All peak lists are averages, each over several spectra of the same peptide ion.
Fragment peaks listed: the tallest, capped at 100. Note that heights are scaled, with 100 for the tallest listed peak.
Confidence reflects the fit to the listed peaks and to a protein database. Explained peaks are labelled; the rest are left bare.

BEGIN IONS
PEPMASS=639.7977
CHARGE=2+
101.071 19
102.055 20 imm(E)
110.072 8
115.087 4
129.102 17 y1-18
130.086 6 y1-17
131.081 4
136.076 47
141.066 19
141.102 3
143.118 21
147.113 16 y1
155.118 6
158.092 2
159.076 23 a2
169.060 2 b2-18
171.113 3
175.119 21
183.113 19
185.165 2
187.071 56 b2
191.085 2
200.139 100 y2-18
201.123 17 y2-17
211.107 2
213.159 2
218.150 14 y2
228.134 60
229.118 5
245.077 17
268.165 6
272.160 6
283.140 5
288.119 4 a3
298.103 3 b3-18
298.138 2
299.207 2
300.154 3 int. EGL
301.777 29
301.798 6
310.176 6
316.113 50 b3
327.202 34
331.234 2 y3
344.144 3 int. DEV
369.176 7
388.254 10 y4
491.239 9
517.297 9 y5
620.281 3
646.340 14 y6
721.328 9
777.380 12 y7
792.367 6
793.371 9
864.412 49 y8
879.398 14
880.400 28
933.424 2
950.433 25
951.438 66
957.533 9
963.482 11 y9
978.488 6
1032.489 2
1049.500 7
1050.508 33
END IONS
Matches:
1) ADEVSMEEGLAK - almost certain
Formula: C52H87N13O22S | Matched intensity: 42% | Cleavages seen: 10 of 11 | From protein: Uncharacterized ABC transporter permease YbbP (ybbP, P77504) | Residues whose order the peaks leave open: A1-D2

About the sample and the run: Species: Escherichia coli. The peptide ions were fragmented by HCD.